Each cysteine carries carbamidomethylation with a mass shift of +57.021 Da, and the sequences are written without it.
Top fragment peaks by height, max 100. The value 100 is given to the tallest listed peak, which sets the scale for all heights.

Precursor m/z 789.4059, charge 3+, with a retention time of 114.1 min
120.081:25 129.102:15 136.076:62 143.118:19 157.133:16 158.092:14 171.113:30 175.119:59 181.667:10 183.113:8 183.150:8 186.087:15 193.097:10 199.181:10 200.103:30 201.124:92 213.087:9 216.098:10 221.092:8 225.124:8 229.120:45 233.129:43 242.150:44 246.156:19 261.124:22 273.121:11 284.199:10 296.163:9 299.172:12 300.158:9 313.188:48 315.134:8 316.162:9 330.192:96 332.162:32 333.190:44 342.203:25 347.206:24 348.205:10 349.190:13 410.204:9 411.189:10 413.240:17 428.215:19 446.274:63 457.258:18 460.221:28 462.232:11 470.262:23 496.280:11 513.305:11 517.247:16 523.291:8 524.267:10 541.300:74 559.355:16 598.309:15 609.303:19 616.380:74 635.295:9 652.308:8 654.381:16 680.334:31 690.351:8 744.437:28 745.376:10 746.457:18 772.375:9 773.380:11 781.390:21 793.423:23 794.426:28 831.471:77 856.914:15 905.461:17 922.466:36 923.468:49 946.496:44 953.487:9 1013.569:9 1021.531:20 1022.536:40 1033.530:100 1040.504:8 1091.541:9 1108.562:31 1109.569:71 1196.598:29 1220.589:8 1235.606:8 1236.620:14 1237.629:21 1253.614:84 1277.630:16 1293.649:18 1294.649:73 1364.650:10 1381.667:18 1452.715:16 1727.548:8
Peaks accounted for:
136.076: imm Y
143.118: GI-CO internal
158.092: y1-NH3+
171.113: GI internal
175.119: y1+
186.087: QG internal
193.097: GY-CO internal
200.103: QA internal
201.124: a2+
216.098: SQ internal
221.092: GY internal
229.120: b2+
233.129: PY-CO internal
242.150: IQ internal
246.156: y2+
261.124: PY internal
273.121: SQG internal
284.199: GIL internal
299.172: QGI internal
313.188: IQA internal
316.162: y3-NH3+
332.162: PYA internal
333.190: y3+
342.203: b3+
446.274: y4+
460.221: PYAQ internal
470.262: b4+
513.305: a5+
523.291: b5-H2O+
524.267: b5-NH3+
541.300: b5+
559.355: y5+
616.380: y6+
654.381: b6+
744.437: y7+
831.471: y8+
856.914: y16++
946.496: y9+
1033.530: y10+
1196.598: y11+
1235.606: y12-H2O+
1253.614: y12+
1364.650: y13-NH3+
1381.667: y13+
1452.715: y14+
Likeliest peptide: DIIQALPYAQGYSDSQGILSAR (99%)
Mods: none | Formula: C104H164N28O35 | Monoisotopic mass: 2365.1914 Da | Matched intensity: 58% | Bond coverage: 19 of 21 | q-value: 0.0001 | From protein: Alanine aminotransferase (aspC, P9WQ91) | Position in protein: 81-102 | Protein's organism: Mycobacterium tuberculosis | Observed mass: 2365.196 Da

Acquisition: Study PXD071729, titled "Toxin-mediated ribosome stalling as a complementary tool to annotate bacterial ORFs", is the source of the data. Organism(s): Mycobacterium tuberculosis H37Rv. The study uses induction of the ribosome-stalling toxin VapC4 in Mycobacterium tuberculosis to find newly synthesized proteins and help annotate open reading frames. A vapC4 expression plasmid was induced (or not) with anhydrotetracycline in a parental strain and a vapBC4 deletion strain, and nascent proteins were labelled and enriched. Proteolytic enzyme: trypsin. Acquisition instrument: Orbitrap Eclipse.